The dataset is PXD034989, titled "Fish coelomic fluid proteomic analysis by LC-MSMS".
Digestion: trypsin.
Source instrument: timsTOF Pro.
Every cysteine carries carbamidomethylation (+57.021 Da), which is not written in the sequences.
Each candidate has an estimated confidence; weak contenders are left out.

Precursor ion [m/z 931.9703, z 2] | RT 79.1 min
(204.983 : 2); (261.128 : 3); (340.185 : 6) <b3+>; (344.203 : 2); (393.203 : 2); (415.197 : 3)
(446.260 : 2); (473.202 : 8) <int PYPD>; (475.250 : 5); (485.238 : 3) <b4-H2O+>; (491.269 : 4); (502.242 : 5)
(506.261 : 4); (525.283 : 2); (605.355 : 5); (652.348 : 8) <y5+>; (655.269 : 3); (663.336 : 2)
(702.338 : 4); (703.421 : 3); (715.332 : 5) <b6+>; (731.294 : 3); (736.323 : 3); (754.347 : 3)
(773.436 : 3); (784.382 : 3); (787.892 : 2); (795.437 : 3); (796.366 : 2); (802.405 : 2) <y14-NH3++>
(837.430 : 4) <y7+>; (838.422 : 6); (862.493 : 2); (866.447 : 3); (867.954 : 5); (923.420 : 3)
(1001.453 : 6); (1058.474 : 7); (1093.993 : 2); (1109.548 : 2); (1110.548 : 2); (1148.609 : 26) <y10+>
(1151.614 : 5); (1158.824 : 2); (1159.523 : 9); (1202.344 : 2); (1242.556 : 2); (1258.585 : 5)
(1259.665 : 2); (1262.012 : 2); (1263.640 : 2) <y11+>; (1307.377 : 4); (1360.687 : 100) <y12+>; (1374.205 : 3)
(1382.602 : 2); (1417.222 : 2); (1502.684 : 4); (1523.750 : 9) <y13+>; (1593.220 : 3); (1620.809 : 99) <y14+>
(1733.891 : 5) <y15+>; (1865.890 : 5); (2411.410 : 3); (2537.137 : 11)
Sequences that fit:
1) ELPYPDPTIGQFMVQK, high
Elemental formula: C86H131N19O25S | Theoretical neutral mass: 1861.9284 Da | Precursor error: -1.3 ppm